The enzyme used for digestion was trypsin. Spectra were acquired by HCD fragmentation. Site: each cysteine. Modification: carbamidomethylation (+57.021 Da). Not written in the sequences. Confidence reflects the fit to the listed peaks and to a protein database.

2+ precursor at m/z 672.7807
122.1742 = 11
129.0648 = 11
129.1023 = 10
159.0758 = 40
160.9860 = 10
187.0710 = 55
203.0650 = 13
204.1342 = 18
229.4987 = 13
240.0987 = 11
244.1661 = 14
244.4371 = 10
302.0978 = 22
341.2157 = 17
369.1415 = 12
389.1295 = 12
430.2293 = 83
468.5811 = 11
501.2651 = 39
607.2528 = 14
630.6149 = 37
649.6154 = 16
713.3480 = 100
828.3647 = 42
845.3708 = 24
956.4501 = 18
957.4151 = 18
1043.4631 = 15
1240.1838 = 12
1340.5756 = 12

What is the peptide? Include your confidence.
DADSQN[Deamidated]PDAPEGK - 98%

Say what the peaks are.
y7 713.35 | y4 430.23 | b2 187.07 | y8 828.36 | a2 159.08 | y5 501.27 | b3 302.10 | y2 204.13 | y10 1043.46 | internal DS 203.07 | b4 389.13 | y1-H2O 129.10

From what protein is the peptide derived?
Coatomer subunit alpha (COPA, P53621), residues 399 to 411.

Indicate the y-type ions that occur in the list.
y2, y4, y5, y7, y8 and y10.

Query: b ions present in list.
b2, b3 and b4.

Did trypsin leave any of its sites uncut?
No missed sites.